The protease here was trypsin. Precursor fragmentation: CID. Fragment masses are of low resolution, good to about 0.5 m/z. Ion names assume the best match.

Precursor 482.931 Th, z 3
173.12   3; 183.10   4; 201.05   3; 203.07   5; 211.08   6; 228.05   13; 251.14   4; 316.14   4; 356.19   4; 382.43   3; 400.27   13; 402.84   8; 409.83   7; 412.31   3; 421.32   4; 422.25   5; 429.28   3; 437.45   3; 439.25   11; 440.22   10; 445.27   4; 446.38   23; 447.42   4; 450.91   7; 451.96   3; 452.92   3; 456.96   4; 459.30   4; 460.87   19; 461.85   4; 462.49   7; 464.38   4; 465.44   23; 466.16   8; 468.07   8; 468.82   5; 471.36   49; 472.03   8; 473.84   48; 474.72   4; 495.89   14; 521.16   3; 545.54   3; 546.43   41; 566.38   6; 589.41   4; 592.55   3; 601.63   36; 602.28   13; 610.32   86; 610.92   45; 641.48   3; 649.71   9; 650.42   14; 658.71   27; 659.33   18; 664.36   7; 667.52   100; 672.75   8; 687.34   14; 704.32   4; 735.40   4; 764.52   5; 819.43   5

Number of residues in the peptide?
Its length is 13 residues.

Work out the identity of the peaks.
y5 (589.41) | y7++ +SK (402.84) | y8++ +S (446.38) | y9++ +V (495.89) | y10++ +T (546.43) | y11++ +Q (610.32) | y12++ +N (667.52) | b2 +LN (228.05) | b3 +Q (356.19) | b4-H2O (439.25)

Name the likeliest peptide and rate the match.
LNQTVSSKEEAIK
P(correct): 0.99